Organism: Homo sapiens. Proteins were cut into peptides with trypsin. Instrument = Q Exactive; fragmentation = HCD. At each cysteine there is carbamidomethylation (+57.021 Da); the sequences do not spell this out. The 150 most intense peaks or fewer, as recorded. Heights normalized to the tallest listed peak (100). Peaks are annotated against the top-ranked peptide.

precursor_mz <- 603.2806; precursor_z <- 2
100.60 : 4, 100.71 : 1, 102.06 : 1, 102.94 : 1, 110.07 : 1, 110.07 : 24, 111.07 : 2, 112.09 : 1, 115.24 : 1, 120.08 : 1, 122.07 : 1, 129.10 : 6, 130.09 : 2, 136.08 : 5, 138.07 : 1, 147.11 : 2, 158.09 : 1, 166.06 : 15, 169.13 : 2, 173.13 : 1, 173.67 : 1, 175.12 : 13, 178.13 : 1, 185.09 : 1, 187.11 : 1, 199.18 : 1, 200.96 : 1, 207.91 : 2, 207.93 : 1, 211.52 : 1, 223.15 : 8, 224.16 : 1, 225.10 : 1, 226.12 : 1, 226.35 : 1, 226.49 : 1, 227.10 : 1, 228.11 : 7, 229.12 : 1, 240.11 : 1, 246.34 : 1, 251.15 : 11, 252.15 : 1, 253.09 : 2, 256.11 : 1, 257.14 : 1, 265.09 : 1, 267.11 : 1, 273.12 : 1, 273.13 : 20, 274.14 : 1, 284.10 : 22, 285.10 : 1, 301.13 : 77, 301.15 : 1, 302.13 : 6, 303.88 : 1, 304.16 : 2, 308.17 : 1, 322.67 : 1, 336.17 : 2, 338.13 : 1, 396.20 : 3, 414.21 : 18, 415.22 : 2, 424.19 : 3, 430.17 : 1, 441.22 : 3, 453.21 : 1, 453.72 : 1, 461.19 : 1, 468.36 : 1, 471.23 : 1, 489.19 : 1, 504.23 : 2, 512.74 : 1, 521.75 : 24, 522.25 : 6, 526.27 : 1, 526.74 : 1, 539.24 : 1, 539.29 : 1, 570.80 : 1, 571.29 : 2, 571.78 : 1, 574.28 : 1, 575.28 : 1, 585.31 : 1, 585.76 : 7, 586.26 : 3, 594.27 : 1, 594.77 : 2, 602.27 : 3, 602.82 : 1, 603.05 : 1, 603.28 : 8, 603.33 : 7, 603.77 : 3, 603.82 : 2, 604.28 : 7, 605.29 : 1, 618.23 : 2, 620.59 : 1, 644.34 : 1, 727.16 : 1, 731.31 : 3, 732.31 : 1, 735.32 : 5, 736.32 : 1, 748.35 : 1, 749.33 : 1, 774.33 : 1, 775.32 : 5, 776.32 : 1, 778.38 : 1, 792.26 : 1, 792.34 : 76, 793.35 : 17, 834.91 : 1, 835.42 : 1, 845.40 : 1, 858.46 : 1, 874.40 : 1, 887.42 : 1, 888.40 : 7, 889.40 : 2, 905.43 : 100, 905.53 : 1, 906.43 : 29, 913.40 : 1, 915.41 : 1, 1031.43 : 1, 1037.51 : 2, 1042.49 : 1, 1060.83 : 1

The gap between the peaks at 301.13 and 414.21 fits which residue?
Gap of 113.08 observed, consistent with residue mass 113.08 for leucine or isoleucine (L/I).

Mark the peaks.
102.06  imm. E
110.07  imm. H
111.07  imm. H iso1
112.09  imm. R-17
136.08  imm. Y
158.09  y1-17
175.12  y1
223.15  int(HL-28)
224.16  int(HL-28) iso1
251.15  int(HL)
252.15  int(HL) iso1
267.11  int(HE)
273.13  a2
274.14  a2 iso1
301.13  b2
302.13  b2 iso1
304.16  y2
308.17  int(HLG)
396.20  b3-18
414.21  b3
415.22  b3 iso1
424.19  y3-17
430.17  int(YHE)
441.22  y3
453.21  y7^2
453.72  y7^2 iso1
471.23  b4
489.19  int(GMYH)
512.74  y8-18^2
521.75  y8^2
522.25  y8^2 iso1
594.27  p-18^2
594.77  p-17^2
603.28  p^2
735.32  y5
736.32  y5 iso1
774.33  y6-18
775.32  y6-17
776.32  y6-17 iso1
792.34  y6
793.35  y6 iso1
887.42  y7-18
888.40  y7-17
889.40  y7-17 iso1
905.43  y7
906.43  y7 iso1
1031.43  b8
1042.49  y8

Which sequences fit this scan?
YHLGMYHER (confident, 99%)

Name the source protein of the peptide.
2-oxoglutarate dehydrogenase-like, mitochondrial (OGDHL, Q9ULD0), residues 336 to 344.

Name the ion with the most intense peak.
Peak m/z 905.43 -> y7: the last 7 residues (LGMYHER), charge 1+.

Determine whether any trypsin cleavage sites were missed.
No missed cleavages.

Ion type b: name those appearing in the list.
b2, b3, b4 and b8.